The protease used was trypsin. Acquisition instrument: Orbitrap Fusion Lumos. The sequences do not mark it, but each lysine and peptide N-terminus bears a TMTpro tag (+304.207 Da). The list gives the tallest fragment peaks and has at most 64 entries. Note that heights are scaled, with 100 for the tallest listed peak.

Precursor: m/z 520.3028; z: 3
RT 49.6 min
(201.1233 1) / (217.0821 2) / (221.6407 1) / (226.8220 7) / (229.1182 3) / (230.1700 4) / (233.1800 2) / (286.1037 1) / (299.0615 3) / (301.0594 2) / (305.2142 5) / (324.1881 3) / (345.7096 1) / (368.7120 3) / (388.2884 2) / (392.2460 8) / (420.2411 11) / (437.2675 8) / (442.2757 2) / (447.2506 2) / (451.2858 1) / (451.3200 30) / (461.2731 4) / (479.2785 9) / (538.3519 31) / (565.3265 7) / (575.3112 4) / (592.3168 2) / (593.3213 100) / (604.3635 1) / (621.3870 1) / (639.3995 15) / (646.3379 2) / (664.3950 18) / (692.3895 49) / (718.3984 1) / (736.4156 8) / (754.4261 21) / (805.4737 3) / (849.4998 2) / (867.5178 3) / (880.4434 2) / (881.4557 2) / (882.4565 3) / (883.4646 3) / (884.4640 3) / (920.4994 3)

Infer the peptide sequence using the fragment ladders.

Since the precursor at m/z 520.3028 has charge 3+, its neutral mass is 1557.887 Da.

From a start of water plus a proton (19.018), the y ions read from the C-terminal end:
y1 451.3200: +432.3022 = K(+304.21)
y2 538.3519: +87.0319 = S
y3 639.3995: +101.0476 = T
y4 754.4261: +115.0266 = D
y5 867.5178: +113.0917 = L/I
The whole peptide (MH+) lies 691.38 above the last y ion, matching a gap, left open

Starting from a proton (1.007), the b series reads from the N-terminus:
b1 392.2460: +391.2387 = S with the terminal +304.21
b2 479.2785: +87.0325 = S
b3 593.3213: +114.0428 = N
b4 692.3895: +99.0682 = V
b5 805.4737: +113.0842 = L/I
b6 920.4994: +115.0257 = D
MH+ - H2O - last b ion: 620.38 = a gap, left open

Sequence matched: SSNVLDTSK (theoretical mass 1557.886 Da). The steps do not tell L from I, so the letters chosen there are not shown by the ladders.

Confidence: near certain
What each peak is:
int LD-CO: 201.12
int DT: 217.08
int LD: 229.12
whole tag: 305.21
y4-H2O 2+: 368.71
b1: 392.25
a2: 451.29
y1: 451.32
b2: 479.28
y2: 538.35
a3: 565.33
b3-H2O: 575.31
b3: 593.32
y3-H2O: 621.39
y3: 639.40
a4: 664.40
b4: 692.39
y4-H2O: 736.42
y4: 754.43
b5: 805.47
y5-H2O: 849.50
y5: 867.52
b6: 920.50